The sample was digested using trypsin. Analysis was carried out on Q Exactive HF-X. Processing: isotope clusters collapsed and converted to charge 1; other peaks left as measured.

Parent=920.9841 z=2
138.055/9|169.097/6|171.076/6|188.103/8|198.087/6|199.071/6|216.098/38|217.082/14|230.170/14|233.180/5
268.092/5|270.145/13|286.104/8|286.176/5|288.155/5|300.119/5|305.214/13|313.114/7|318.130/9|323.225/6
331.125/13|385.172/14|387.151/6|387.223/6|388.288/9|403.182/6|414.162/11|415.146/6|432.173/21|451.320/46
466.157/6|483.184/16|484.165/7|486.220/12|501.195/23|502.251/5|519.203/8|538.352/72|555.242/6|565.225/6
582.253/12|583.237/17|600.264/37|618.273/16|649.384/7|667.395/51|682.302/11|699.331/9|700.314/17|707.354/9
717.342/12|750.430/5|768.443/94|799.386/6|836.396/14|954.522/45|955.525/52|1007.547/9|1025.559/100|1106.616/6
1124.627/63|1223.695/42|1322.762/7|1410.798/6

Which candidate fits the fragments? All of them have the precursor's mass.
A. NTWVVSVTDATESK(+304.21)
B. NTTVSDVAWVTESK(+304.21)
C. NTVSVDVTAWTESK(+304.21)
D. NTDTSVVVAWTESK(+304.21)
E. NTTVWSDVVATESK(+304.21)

Answer: D, NTDTSVVVAWTESK(+304.21). Count of matched b and y ions: 6 for A, 9 for B, 7 for C, 15 for D and 5 for E.

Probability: 99%
Peak annotations:
188.103: a2+
198.087: b2-H2O+
199.071: b2-NH3+
216.098: b2+
217.082: internal-TD
270.145: internal-TSV-H2O
286.176: internal-SVV
288.155: internal-TSV
300.119: internal-TDT-H2O
305.214: cleaved tag
313.114: b3-H2O+
318.130: internal-TDT
331.125: b3+
387.223: internal-TSVV
403.182: internal-DTSV
414.162: b4-H2O+
415.146: b4-NH3+
432.173: b4+
451.320: y1+
501.195: b5-H2O+
519.203: b5+
538.352: y2+
600.264: b6-H2O+
618.273: b6+
649.384: y3-H2O+
667.395: y3+
699.331: b7-H2O+
700.314: b7-NH3+
717.342: b7+
750.430: y4-H2O+
768.443: y4+
799.386: b8-NH3+
954.522: y5+
955.525: y5+ isotope
1007.547: y6-H2O+
1025.559: y6+
1106.616: y7-H2O+
1124.627: y7+
1223.695: y8+
1322.762: y9+